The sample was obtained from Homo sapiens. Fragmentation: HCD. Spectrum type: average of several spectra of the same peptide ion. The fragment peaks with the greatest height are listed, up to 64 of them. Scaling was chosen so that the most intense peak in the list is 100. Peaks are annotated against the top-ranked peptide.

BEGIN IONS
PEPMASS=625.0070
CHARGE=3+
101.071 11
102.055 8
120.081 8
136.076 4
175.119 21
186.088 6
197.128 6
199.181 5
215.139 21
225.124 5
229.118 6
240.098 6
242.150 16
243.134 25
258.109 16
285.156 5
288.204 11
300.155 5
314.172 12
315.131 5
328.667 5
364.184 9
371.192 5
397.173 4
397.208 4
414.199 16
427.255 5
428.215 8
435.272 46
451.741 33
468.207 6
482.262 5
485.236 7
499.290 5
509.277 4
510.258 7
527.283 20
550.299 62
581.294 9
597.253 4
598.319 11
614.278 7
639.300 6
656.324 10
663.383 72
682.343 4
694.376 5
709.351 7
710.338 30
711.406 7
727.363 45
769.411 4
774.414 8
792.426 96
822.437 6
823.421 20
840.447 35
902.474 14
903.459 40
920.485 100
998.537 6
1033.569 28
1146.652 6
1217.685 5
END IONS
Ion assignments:
- 101.071: immonium Q
- 102.055: immonium E
- 120.081: immonium F
- 175.119: y1+
- 186.088: AN internal
- 215.139: a2+
- 225.124: b2-H2O+
- 229.118: VE internal
- 240.098: QE-H2O internal
- 242.150: IQ internal
- 243.134: b2+
- 258.109: QE internal
- 285.156: ANV internal
- 288.204: y2+
- 300.155: VEA internal
- 314.172: b3+
- 315.131: EAN internal
- 371.192: IQE internal
- 414.199: EANV internal
- 427.255: EALI internal
- 428.215: b4+
- 435.272: y3+
- 451.741: y7-H2O++
- 499.290: a5+
- 509.277: b5-H2O+
- 510.258: b5-NH3+
- 527.283: b5+
- 550.299: y4+
- 639.300: b6-NH3+
- 656.324: b6+
- 663.383: y5+
- 709.351: b7-H2O+
- 710.338: b7-NH3+
- 727.363: b7+
- 774.414: y6-H2O+
- 792.426: y6+
- 822.437: b8-H2O+
- 823.421: b8-NH3+
- 840.447: b8+
- 902.474: y7-H2O+
- 903.459: y7-NH3+
- 920.485: y7+
- 1033.569: y8+
- 1146.652: y9+
- 1217.685: y10+
Ranking:
#1 LEANVEALIQEIDFLR, 99%
Bond coverage: 14 of 15
Residues whose order the peaks leave open: L1-E2